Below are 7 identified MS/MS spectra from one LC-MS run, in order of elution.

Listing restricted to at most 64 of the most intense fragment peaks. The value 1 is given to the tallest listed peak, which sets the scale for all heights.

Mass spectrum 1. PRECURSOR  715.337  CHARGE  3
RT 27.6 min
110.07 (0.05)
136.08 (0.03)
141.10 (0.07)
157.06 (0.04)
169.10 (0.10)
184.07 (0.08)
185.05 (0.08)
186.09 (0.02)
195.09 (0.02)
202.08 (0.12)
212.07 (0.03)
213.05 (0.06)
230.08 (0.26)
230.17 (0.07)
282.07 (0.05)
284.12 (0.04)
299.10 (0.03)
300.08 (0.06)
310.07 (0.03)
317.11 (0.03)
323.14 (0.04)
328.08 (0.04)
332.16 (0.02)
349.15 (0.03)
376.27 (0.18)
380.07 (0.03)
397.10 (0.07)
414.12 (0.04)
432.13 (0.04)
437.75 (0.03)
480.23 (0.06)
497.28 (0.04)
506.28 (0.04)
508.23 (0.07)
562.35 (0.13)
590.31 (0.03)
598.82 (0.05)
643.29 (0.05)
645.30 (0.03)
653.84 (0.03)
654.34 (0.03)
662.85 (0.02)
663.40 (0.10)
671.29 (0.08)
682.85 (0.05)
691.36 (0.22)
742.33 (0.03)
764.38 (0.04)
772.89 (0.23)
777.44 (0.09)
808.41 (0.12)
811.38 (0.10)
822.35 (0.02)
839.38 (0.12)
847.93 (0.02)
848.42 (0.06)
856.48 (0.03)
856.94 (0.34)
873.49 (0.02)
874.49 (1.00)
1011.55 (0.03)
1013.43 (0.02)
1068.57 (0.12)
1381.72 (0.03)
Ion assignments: Imm-H (110.07) | Imm-Y (136.08) | internal-PA-CO (141.10) | internal-PA (169.10) | internal-GQ (186.09) | internal-GH (195.09) | a2 (202.08) | b2-H2O (212.07) | b2-NH3 (213.05) | b2 (230.08) | intact tag (230.17) | internal-DPA (284.12) | b3-H2O (299.10) | b3-NH3 (300.08) | b3 (317.11) | internal-QGH (323.14) | internal-PAY (332.16) | internal-YGQ (349.15) | y1 (376.27) | b4-H2O (414.12) | b4 (432.13) | y5++ (437.75) | y6-H2O++ (497.28) | y6++ (506.28) | y2 (562.35) | y8-NH3++ (590.31) | y8++ (598.82) | internal-PAYGQQ (645.30) | y9-H2O++ (653.84) | y9-NH3++ (654.34) | y9++ (662.85) | y3 (663.40) | y10-NH3++ (682.85) | y10++ (691.36) | y11-NH3++ (764.38) | y11++ (772.89) | y4 (777.44) | y12++ (808.41) | y13-H2O++ (847.93) | y13-NH3++ (848.42) | y5-H2O (856.48) | y13++ (856.94) | y5 (874.49) | y6 (1011.55) | y7 (1068.57) | y10 (1381.72)
Possible peptides:
  NDSDPAYGQQGHPNTWK[TMT6plex] (0.99)
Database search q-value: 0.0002 | Precursor neutral mass: 2142.989 Da

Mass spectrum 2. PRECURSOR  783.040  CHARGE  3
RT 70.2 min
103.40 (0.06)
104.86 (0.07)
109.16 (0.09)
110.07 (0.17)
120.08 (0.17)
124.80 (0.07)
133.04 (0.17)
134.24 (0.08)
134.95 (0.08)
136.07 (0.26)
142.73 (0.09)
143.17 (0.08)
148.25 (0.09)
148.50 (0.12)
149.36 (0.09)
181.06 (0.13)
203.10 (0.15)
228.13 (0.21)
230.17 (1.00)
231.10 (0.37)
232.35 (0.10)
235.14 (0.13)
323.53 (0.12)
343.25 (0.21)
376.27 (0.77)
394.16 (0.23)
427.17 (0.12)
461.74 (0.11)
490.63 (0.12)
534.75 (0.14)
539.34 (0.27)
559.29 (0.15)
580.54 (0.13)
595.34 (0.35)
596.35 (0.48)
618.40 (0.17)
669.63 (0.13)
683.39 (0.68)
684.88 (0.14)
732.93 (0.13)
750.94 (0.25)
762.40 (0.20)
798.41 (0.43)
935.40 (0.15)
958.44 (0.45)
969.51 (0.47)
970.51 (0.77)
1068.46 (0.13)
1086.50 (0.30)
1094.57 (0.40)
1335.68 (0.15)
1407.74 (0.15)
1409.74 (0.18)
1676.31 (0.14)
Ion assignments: Imm-C(cam) (133.04) | Imm-Y (136.07) | a2 (203.10) | intact tag (230.17) | b2 (231.10) | y1 (376.27) | b3 (394.16) | y7-H2O++ (534.75) | y2 (539.34) | y3 (596.35) | y4 (683.39) | y5 (798.41) | b8 (935.40) | y6 (958.44) | y7 (1086.50)
Possible peptides:
  TEYVQAENVNIQC[Carbamidomethyl]DSGYK[TMT6plex] (0.99)
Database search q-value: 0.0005 | Precursor neutral mass: 2346.098 Da

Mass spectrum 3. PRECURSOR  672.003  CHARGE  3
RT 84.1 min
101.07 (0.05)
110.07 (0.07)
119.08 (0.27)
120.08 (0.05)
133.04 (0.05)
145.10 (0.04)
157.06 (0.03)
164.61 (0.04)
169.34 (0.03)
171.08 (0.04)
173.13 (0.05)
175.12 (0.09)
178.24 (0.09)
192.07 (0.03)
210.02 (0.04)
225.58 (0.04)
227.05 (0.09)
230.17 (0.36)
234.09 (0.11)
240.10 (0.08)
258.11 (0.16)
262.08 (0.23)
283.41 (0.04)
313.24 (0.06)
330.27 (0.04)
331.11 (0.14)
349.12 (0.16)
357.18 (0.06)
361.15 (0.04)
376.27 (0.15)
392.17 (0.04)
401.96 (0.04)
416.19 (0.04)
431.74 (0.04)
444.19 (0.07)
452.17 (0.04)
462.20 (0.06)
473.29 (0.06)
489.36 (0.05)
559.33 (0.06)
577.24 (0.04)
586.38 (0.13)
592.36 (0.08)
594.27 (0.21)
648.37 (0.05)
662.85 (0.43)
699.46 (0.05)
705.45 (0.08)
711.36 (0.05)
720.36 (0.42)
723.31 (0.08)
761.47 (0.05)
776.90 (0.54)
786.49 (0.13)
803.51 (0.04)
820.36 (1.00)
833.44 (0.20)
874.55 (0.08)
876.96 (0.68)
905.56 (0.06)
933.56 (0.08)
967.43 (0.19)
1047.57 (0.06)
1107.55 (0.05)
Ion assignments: Imm-F (120.08) | Imm-C(cam) (133.04) | y1 (175.12) | intact tag (230.17) | a2 (234.09) | b2 (262.08) | b3-H2O (331.11) | b3 (349.12) | internal-C[Carbamidomethyl]SL (361.15) | y3 (392.17) | b4-H2O (444.19) | b4 (462.20) | internal-DK[TMT6plex] (473.29) | y5-NH3 (577.24) | internal-LDK[TMT6plex] (586.38) | y5 (594.27) | y9++ (662.85) | internal-LLDK[TMT6plex] (699.46) | y10-H2O++ (711.36) | y10++ (720.36) | y6 (723.31) | y11++ (776.90) | y7 (820.36) | y12++ (833.44) | y13++ (876.96) | y8 (967.43) | b7 (1047.57)
Possible peptides:
  TC[Carbamidomethyl]SLLDK[TMT6plex]FPETTGC[Carbamidomethyl]R (0.99)
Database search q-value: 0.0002 | Precursor neutral mass: 2012.987 Da

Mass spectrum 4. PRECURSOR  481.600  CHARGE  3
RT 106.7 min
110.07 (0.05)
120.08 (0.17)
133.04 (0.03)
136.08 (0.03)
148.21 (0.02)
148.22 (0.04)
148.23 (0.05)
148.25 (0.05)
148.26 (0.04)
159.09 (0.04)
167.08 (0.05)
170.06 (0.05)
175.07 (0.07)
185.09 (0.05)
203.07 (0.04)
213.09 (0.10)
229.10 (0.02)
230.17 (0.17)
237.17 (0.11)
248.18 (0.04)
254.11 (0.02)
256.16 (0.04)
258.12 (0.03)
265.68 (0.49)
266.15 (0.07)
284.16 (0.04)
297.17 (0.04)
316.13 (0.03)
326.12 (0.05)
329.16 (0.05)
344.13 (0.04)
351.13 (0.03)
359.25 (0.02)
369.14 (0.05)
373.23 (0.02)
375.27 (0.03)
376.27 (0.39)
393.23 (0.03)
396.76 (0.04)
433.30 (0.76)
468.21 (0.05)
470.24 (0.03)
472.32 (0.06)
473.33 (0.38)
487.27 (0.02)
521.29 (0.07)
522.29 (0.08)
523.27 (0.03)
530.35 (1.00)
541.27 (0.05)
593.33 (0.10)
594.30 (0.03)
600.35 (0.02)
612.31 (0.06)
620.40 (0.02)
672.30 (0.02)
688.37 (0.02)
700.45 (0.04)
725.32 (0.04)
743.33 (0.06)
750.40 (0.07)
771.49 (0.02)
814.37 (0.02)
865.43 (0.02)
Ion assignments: Imm-W (159.09) | internal-SP-H2O (167.08) | a2 (175.07) | internal-SP (185.09) | b2 (203.07) | intact tag (230.17) | internal-WA (258.12) | y3++ (265.68) | internal-PSV-H2O (266.15) | internal-PSV (284.16) | internal-WAA (329.16) | y1-NH3 (359.25) | b4-H2O (369.14) | y1 (376.27) | y2 (433.30) | b5-H2O (468.21) | internal-PSVW (470.24) | y3 (530.35) | internal-PSVWA (541.27) | internal-PSVWAA (612.31) | b6 (672.30) | y5 (700.45) | b7-H2O (725.32) | b7 (743.33) | y6 (771.49) | b8 (814.37)
Possible peptides:
  DSPSVWAAVPGK[TMT6plex] (0.99)
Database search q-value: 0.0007 | Precursor neutral mass: 1441.778 Da

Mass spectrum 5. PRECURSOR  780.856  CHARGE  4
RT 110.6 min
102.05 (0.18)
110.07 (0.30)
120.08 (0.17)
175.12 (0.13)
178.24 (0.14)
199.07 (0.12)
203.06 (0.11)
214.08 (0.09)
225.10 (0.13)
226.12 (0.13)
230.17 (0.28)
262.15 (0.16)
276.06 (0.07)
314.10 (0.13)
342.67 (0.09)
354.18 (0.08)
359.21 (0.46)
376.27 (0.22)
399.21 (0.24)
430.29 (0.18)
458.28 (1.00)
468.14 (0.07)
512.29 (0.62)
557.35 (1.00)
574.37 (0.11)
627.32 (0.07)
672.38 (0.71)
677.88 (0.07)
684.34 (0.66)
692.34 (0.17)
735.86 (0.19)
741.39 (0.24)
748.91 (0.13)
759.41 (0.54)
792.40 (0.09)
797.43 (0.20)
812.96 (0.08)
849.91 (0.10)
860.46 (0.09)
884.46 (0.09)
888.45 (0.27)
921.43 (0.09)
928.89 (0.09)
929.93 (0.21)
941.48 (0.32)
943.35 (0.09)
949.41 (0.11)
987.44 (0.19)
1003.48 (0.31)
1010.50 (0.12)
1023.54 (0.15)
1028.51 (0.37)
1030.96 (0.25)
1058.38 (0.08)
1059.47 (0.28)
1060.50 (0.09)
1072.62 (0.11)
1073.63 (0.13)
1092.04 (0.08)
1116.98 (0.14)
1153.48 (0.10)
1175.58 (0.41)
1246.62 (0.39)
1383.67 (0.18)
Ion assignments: Imm-E (102.05) | Imm-H (110.07) | Imm-F (120.08) | y1 (175.12) | internal-N[Deamidated]S (203.06) | internal-SH (225.10) | intact tag (230.17) | y2 (262.15) | internal-DC[Carbamidomethyl] (276.06) | y6++ (342.67) | b1 (359.21) | y3 (399.21) | a2 (430.29) | b2 (458.28) | y4 (512.29) | b3 (557.35) | y5 (627.32) | b4 (672.38) | y6 (684.34) | y13++ (692.34) | y14++ (735.86) | b5-H2O (741.39) | b5 (759.41) | y15++ (792.40) | y7 (797.43) | y16++ (849.91) | a6 (860.46) | y8 (884.46) | b6 (888.45) | b15-H2O++ (928.89) | y17++ (929.93) | y9 (941.48) | y18++ (987.44) | b7 (1003.48) | y10-H2O (1010.50) | y10 (1028.51) | y19++ (1030.96) | y20++ (1059.47) | b8 (1060.50) | y21++ (1116.98) | b20-H2O++ (1153.48) | y11 (1175.58) | y12 (1246.62) | y13 (1383.67)
Possible peptides:
  [TMT6plex]-EVVN[Deamidated]SEDGSDC[Carbamidomethyl]DLSHAFSGSLGDLHSR (0.99)
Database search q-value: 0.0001 | Precursor neutral mass: 3119.395 Da

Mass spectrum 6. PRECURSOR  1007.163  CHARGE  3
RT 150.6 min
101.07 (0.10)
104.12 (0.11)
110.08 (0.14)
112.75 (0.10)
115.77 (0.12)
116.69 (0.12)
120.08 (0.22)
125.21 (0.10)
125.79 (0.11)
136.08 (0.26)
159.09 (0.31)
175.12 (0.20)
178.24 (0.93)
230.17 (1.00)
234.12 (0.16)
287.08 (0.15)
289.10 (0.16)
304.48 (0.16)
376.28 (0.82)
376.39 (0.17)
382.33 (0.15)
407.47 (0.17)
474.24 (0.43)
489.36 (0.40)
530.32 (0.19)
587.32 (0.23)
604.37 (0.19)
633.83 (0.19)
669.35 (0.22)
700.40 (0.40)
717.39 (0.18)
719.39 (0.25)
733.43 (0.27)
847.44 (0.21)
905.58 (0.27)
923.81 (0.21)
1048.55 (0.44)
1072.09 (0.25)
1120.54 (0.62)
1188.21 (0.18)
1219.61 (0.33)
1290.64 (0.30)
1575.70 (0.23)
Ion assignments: Imm-Q (101.07) | Imm-F (120.08) | Imm-Y (136.08) | Imm-W (159.09) | intact tag (230.17) | internal-AC[Carbamidomethyl]G (289.10) | y1 (376.28) | y2 (489.36) | b3 (604.37) | b4 (719.39) | y4 (733.43) | b5 (847.44) | y6 (1048.55) | b8 (1120.54) | b9 (1219.61) | b10 (1290.64)
Possible peptides:
  [TMT6plex]-VFQN[Deamidated]QTGDVAC[Carbamidomethyl]GSYTLWEEDLK[TMT6plex] (0.90)
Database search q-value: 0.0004 | Precursor neutral mass: 3018.467 Da

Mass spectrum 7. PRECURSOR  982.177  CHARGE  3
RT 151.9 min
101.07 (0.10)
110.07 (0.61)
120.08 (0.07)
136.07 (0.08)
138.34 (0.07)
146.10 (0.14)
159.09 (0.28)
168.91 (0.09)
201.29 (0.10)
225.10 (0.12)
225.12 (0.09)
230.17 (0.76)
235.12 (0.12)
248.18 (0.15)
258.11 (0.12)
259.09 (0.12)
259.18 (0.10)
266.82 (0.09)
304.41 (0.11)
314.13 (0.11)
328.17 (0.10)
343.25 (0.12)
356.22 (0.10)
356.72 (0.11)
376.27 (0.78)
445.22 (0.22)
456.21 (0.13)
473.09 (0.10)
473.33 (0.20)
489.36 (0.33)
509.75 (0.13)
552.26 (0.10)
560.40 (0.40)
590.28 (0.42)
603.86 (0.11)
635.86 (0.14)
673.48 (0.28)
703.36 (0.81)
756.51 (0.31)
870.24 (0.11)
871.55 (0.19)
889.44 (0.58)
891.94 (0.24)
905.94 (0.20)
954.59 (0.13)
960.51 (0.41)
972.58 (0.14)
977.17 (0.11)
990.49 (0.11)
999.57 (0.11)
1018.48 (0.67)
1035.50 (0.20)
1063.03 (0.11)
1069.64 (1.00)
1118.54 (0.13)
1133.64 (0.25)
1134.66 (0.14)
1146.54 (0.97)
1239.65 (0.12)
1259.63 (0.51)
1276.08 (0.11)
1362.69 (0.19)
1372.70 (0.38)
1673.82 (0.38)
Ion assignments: Imm-Q (101.07) | Imm-H (110.07) | Imm-W (159.09) | intact tag (230.17) | internal-HP (235.12) | internal-EQ (258.11) | internal-PTD (314.13) | y1 (376.27) | y2 (489.36) | internal-LWDH (552.26) | y3 (560.40) | b3 (590.28) | y9-CH4SO++ (603.86) | y9++ (635.86) | y4 (673.48) | b4 (703.36) | y5-CH4SO (756.51) | y6-CH4SO (871.55) | b5 (889.44) | b12++ (905.94) | prec-CH4SO+++ (960.51) | a6 (990.49) | b6 (1018.48) | y8-CH4SO (1069.64) | a7 (1118.54) | y8 (1133.64) | b7 (1146.54) | b8 (1259.63) | b9 (1372.70) | b11 (1673.82)
Possible peptides:
  [TMT6plex]-AC[Carbamidomethyl]ELWEQILWDHPTDM[Oxidation]LALK[TMT6plex] as its M+1 isotope (0.95)
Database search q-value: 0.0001 | Precursor neutral mass: 2943.509 Da (M+1 peak)

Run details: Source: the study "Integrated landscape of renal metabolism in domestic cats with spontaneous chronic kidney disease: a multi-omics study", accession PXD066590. This one is from Felis catus. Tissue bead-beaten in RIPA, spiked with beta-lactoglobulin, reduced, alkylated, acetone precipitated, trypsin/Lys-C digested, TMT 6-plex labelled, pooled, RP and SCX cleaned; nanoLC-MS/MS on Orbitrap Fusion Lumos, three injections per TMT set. The protease used was trypsin. These spectra were measured on Orbitrap Fusion Lumos.